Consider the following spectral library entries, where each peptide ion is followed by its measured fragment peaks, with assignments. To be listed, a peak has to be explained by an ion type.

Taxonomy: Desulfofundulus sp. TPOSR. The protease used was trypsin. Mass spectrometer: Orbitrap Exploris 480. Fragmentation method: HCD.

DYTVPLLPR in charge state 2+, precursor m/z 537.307
136.077	7	imm. Y
173.129	3	internal TV-CO
175.121	2	y1
183.114	2	internal TV-H2O
183.151	1	internal PL-CO
201.125	2	internal TV
211.147	2	internal PL
251.104	28	a2
255.147	8	y2-NH3
272.173	4	y2
279.099	15	b2
298.202	10	y5^2+
324.230	2	internal PLL
347.739	1	y6^2+
362.136	34	b3-H2O
368.236	1	y3-NH3
380.148	13	b3
385.257	2	y3
461.208	5	b4-H2O
595.396	100	y5
795.514	17	y7
Estimated probability: 0.99

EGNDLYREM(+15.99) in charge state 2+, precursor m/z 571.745
102.055	12	a1
136.076	11	imm. Y
159.078	11	a2
166.054	6	y1
169.062	15	b2-H2O
187.073	12	b2
277.087	12	y2-H2O
283.105	46	b3-H2O
387.202	10	y3-CH4SO
398.132	56	b4-H2O
451.199	40	y3
550.265	28	y4-CH4SO
596.252	9	y4-H2O
614.264	100	y4
663.351	13	y5-CH4SO
727.350	33	y5
778.375	10	y6-CH4SO
842.374	18	y6
Estimated probability: 0.99